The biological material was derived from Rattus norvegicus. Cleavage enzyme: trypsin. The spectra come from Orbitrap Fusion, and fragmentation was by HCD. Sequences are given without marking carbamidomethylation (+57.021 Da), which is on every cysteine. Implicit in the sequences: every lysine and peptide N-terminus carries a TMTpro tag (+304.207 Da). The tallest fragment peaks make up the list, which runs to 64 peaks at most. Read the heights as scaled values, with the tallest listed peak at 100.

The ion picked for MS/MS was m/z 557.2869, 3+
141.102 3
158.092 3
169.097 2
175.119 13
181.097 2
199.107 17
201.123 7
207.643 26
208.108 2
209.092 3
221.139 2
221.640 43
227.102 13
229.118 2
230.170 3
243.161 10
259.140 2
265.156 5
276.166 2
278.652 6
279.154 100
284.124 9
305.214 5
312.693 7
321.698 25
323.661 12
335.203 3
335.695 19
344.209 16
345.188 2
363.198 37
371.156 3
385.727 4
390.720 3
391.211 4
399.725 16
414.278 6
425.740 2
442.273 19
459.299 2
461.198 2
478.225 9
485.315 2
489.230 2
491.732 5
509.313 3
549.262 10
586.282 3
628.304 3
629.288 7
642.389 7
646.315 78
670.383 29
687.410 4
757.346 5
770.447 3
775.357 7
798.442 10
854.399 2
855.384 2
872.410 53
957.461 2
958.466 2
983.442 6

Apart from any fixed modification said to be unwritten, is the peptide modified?
No, none to report.

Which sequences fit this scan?
HDLQPEPADSTR 0.99

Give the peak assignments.
175.119 [y(1)] | 276.166 [y(2)] | 363.198 [y(3)] | 478.225 [y(4)] | 549.262 [y(5)] | 646.315 [y(6)] | 323.661 [y(6)++] | 775.357 [y(7)] | 872.410 [y(8)] | 442.273 [b(1)] | 221.640 [b(1)++] | 279.154 [b(2)++] | 670.383 [b(3)] | 335.695 [b(3)++] | 798.442 [b(4)] | 399.725 [b(4)++] | 158.092 [y(1)-NH3] | 259.140 [y(2)-NH3] | 345.188 [y(3)-H2O] | 461.198 [y(4)-NH3] | 628.304 [y(6)-H2O] | 629.288 [y(6)-NH3] | 757.346 [y(7)-H2O] | 854.399 [y(8)-H2O] | 855.384 [y(8)-NH3] | 983.442 [y(9)-NH3] | 491.732 [y(9)-H2O++] | 390.720 [b(4)-H2O++] | 391.211 [b(4)-NH3++] | 414.278 [a(1)] | 642.389 [a(3)] | 770.447 [a(4)] | 141.102 [internal PA-CO] | 169.097 [internal PA] | 199.107 [internal PE-CO] | 201.123 [internal DL-CO] | 209.092 [internal PE-H2O] | 227.102 [internal PE] | 229.118 [internal DL] | 284.124 [internal PAD] | 371.156 [internal PADS] | 305.214 [tag ion]

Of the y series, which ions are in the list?
y1, y2, y3, y4, y5, y6, y7 and y8.